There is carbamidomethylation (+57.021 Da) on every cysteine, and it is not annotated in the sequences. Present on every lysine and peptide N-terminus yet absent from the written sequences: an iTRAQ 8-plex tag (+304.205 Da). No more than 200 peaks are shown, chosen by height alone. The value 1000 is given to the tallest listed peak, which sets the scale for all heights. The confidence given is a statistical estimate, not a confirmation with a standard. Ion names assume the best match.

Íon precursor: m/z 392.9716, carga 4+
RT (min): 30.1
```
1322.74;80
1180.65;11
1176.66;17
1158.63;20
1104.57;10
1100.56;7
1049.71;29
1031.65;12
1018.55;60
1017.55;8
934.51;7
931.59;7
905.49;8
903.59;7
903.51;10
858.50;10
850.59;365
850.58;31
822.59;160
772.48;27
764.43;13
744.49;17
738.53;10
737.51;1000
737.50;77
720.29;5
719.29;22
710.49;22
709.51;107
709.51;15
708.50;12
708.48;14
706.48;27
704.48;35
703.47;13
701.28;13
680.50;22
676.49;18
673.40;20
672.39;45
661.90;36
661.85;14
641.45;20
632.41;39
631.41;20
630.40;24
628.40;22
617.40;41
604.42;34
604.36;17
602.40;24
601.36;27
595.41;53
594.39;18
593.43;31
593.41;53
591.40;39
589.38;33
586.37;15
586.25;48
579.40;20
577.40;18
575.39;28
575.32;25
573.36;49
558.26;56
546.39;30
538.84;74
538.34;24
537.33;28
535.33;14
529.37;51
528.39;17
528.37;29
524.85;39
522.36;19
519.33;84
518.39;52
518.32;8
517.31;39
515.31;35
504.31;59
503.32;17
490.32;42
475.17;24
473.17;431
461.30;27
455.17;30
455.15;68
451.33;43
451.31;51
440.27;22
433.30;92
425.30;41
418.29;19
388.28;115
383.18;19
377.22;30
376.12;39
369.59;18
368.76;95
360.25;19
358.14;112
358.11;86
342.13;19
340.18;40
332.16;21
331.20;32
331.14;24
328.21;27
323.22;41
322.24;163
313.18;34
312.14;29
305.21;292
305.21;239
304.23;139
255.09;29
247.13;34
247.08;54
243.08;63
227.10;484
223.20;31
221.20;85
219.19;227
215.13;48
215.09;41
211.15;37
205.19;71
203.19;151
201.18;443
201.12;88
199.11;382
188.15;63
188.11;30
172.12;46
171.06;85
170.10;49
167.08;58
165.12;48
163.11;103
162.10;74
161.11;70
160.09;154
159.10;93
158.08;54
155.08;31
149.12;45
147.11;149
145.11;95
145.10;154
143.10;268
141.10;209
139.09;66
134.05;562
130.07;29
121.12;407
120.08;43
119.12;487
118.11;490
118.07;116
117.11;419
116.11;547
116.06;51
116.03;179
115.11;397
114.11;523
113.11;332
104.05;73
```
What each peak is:
| m/z | ion |
|---|---|
| 134.05 | y1 +D |
| 247.13 | y2 +I |
| 719.29 | y6 |
| 737.51 | b1 +K |
| 850.59 | b2 +L |
| 538.84 | b4++ +PE |
| 604.36 | b5++ +M |
| 1322.74 | b6 +D |
| 116.03 | y1-H2O |
| 701.28 | y6-H2O |
| 709.51 | a1 |
| 822.59 | a2 |
| 340.18 | int LPE |
| 358.11 | int EMD-H2O |
| 358.14 | int PEM |
| 376.12 | int EMD |
| 473.17 | int PEMD |
| 586.25 | int PEMDI |
| 104.05 | immonium M |
| 305.21 | whole tag |
| 113.11 | reporter |
| 114.11 | reporter |
| 115.11 | reporter |
| 116.11 | reporter |
| 117.11 | reporter |
| 118.11 | reporter |
| 119.12 | reporter |
| 121.12 | reporter |
| 720.29 | y6 13C |
Best candidate: KLPEMDID, confident
Elemental formula: C55[13C]14H117N15[15N]2O21S
Share of listed intensity explained: 48%
Bonds covered: 6 of 7
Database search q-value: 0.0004
From protein: Heat shock 70 kDa protein 4 (Hspa4, Q61316)
Residues whose order the peaks leave open: P3-E4

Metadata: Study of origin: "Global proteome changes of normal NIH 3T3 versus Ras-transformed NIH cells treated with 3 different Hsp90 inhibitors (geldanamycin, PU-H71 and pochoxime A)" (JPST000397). The specimen is from Mus musculus. Conditions of this sample: material: cultured fibroblast cells; time: 24 h treatment; medium: DMEM with 10% fetal bovine serum; mixed in run: normal NIH-3T3 and Ras-transformed NIH-3T3 cells treated with vehicle (DMSO), geldanamycin, PU-H71 or pochoxime A. The digestion used trypsin. Measurements were performed with TripleTOF 5600 as the instrument.